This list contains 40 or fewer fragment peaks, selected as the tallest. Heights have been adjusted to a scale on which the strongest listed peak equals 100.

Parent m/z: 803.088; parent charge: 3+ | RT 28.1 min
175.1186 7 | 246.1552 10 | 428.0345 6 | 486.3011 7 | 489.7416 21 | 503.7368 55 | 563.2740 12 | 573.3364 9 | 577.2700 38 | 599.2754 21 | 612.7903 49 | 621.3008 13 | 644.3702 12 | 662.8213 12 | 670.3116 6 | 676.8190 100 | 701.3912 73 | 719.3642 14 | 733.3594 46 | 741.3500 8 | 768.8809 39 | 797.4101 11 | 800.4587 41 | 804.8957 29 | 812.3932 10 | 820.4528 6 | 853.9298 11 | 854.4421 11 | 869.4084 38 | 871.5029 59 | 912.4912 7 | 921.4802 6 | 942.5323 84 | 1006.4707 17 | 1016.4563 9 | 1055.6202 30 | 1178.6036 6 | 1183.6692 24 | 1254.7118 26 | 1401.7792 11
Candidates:
1. [+27.9949]-LRDADAAAGHFAQIAAVGASPITR | more likely than not, 65%
2. other | less likely, 35%
Neutral mass: 2406.242 Da
Peaks accounted for: y1+ = 175.1186, y4+ = 486.3011, b10++ = 503.7368, y5+ = 573.3364, b11++ = 577.2700, b5+ = 599.2754, b12++ = 612.7903, y6+ = 644.3702, b6+ = 670.3116, b13++ = 676.8190, y7+ = 701.3912, b14++ = 733.3594, b7+ = 741.3500, b15++ = 768.8809, p-NH3+++ = 797.4101, y8+ = 800.4587, b8+ = 812.3932, b17++ = 853.9298, b9+ = 869.4084, y9+ = 871.5029, y10+ = 942.5323, b10+ = 1006.4707, y11+ = 1055.6202, y12+ = 1183.6692, y13+ = 1254.7118, y14+ = 1401.7792

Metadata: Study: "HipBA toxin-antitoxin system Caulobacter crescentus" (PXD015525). Sample from Caulobacter vibrioides NA1000. Sample details: strain: NA1000; material: cells; genotype: wild type; time: exponential phase; medium: PYE; extract: SCX fraction, IMAC phosphopeptide enrichment. Digestion: trypsin. Recorded with HCD fragmentation (instrument: Q Exactive).